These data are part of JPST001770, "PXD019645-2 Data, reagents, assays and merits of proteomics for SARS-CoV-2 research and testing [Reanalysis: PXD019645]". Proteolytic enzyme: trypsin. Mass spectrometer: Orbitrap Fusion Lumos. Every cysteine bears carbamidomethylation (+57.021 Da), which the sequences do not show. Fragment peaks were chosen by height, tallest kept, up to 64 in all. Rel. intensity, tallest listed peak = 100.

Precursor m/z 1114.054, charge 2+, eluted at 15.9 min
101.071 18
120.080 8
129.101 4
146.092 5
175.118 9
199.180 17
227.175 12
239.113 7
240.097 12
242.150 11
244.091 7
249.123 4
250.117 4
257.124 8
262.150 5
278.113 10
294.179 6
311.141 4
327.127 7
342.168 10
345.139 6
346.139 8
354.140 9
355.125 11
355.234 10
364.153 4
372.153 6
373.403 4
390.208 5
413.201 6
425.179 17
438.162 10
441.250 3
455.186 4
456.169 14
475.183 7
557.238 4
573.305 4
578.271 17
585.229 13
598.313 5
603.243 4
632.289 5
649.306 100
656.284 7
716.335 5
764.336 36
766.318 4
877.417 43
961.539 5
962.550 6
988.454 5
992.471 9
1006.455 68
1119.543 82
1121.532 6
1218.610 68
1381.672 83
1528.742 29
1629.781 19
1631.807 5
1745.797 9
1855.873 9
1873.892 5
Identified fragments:
mz,ion
101.071,Imm-Q
120.080,Imm-F
175.118,y1
199.180,a2
227.175,b2
242.150,LQ internal
244.091,QD internal
249.123,TF internal
257.124,QQ internal
262.150,y2
327.127,QDT-18 internal
345.139,QDT internal
355.234,b3
390.208,y3
578.271,y5
598.313,b5
649.306,y6
764.336,y7
877.417,y8
988.454,y9-18
992.471,b8-17
1006.455,y9
1119.543,y10
1218.610,y11
1381.672,y12
1528.742,y13
1629.781,y14
Matches: {"LLQQDTFYVIELDAGMQSR": "99%"}
Mods: none
Cleavages seen: 15 of 18
Precursor neutral mass: 2226.093 Da